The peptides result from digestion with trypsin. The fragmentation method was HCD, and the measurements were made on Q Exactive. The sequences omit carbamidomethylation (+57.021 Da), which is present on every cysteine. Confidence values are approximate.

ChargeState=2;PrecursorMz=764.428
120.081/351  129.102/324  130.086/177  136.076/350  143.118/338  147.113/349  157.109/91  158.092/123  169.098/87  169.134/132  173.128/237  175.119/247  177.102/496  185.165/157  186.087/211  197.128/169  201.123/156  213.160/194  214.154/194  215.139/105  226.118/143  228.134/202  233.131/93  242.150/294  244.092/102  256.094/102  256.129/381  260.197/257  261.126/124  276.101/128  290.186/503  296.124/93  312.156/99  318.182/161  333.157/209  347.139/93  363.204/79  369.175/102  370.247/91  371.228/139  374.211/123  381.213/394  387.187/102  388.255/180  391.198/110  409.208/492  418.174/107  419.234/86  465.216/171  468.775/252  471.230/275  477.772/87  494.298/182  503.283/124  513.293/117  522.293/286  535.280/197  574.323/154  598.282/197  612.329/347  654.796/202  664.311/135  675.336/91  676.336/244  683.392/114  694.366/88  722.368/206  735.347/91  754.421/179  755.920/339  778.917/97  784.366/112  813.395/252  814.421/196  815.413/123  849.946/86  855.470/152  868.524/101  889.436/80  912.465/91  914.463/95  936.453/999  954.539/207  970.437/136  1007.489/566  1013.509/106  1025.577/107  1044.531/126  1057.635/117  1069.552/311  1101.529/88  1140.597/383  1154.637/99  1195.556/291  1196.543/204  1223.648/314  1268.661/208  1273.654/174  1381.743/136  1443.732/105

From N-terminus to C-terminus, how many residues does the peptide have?
Residue count: 14.

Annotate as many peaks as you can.
129.102,y1-18
130.086,y1-17
147.113,y1
260.197,y2
370.247,y3-18
371.228,y3-17
387.187,internal TVAD
388.255,y3
419.234,b8-18(2+)
471.230,b4
477.772,b9(2+)
503.283,y4
513.293,b10(2+)
574.323,y5
683.392,b6
754.421,b7
755.920,prec-17(2+)
855.470,b8
954.539,b9
1025.577,b10
1057.635,y10
1140.597,b11
1154.637,y11-18
1268.661,b12
1381.743,b13

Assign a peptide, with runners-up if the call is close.
RQADVLATVADQLK (secure, 99%)

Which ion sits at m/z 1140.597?
The identity of the m/z 1140.597 peak is b11: the first 11 residues (RQADVLATVAD), charge 1+.